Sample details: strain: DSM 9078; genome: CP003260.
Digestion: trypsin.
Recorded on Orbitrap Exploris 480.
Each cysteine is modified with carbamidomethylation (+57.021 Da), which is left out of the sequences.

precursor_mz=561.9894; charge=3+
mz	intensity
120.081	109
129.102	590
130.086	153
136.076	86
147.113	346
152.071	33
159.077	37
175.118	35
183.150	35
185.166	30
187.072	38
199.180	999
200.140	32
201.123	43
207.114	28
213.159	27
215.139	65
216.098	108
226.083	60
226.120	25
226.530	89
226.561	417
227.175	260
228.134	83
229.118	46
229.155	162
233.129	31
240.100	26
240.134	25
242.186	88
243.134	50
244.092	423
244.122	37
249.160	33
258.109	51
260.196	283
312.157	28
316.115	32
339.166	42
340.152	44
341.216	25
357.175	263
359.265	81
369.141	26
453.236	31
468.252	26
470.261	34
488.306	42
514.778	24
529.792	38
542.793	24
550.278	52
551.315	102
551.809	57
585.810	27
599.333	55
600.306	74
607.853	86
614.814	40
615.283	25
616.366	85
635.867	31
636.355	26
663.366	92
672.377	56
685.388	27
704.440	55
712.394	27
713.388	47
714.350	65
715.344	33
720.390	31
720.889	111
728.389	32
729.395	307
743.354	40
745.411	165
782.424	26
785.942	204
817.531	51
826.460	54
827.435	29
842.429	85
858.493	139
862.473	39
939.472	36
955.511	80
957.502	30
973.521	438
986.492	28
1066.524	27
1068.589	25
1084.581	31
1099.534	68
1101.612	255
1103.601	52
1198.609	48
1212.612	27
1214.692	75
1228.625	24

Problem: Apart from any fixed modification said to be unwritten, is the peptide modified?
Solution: No, none.

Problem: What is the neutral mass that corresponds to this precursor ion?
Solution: Evaluating 3 × (m/z − 1.00728) gives 1682.946 Da.

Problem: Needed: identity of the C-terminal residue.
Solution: Lysine (K)

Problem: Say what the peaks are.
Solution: 147.113: y1+ +K, 260.196: y2+ +I, 359.265: y3+ +V, 488.306: y4+ +E, 616.366: y5+ +Q, 745.411: y6+ +E, 858.493: y7+ +I, 973.521: y8+ +D, 1101.612: y9+ +K, 551.315: y9++, 1214.692: y10+ +L, 607.853: y10++, 672.377: y11++ +E, 729.395: y12++ +N, 785.942: y13++ +L, 227.175: b2+ +LL, 341.216: b3+ +N, 470.261: b4+ +E, 826.460: b7+ +LKD, 1068.589: b9+ +IE, 129.102: y1-H2O+, 130.086: y1-NH3+, 242.186: y2-H2O+, 599.333: y5-NH3+, 728.389: y6-NH3+, 955.511: y8-H2O+, 1084.581: y9-NH3+, 542.793: y9-NH3++, 663.366: y11-H2O++, 720.390: y12-H2O++, 720.889: y12-NH3++, 453.236: b4-NH3+, 199.180: a2+, 185.166: int. VI-CO, 200.140: int. LN-CO, 201.123: int. DI-CO, 213.159: int. VI, 215.139: int. EL-CO, 216.098: int. NE-CO, 226.083: int. NE-H2O, 228.134: int. LN, 229.118: int. DI, 240.100: int. EQ-H2O, 243.134: int. EL, 244.092: int. NE, 258.109: int. EQ, 339.166: int. LNE-H2O, 357.175: int. LNE

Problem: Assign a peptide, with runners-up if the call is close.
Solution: LLNELKDIEQEVIK (prob. 99%)